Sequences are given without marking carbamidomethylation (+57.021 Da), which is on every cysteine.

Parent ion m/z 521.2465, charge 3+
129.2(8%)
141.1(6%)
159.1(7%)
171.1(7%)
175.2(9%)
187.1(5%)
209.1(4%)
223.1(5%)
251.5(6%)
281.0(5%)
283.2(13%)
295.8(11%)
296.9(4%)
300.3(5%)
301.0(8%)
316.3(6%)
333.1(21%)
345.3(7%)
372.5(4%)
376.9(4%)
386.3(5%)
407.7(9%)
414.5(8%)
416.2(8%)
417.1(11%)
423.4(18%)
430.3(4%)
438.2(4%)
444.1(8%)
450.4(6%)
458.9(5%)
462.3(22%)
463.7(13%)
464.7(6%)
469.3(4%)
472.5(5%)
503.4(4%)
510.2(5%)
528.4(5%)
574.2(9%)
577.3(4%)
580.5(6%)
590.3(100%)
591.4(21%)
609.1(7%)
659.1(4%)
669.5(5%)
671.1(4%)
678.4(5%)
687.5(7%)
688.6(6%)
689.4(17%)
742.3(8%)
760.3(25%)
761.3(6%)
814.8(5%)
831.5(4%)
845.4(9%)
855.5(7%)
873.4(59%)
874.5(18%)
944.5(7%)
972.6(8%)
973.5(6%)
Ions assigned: 159.1 -> a2, 175.2 -> y1, 187.1 -> b2, 295.8 -> y6^2+, 333.1 -> y3, 462.3 -> y4, 590.3 -> y6, 591.4 -> y6 13C, 689.4 -> y7, 742.3 -> b7-18, 760.3 -> b7, 761.3 -> b7 13C, 845.4 -> a8, 855.5 -> b8-18, 873.4 -> b8, 874.5 -> b8 13C, 972.6 -> b9
Proposed peptide: GETGHYDIVAGESAR - near certain, 99%
Calculated mass: 1560.7168 Da
Mass error: +0.5 ppm
Cleavages seen: 7 of 14
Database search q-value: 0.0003
Source protein: 6,7-dimethyl-8-ribityllumazine synthase (ribH, A9VYV8)
Protein's organism: Methylorubrum extorquens
Order not shown by the fragments: G1-E2, T3-D7, A10-G11, S13-A14

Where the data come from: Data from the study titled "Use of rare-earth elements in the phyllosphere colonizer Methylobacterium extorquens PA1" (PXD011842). This one is from Methylorubrum extorquens PA1. Recorded for this sample: strain: PA1; material: bacterial cells. For digestion, trypsin was used. Measured on Orbitrap Fusion (HCD). Fragments were measured at unit resolution, so match them within 0.5 m/z.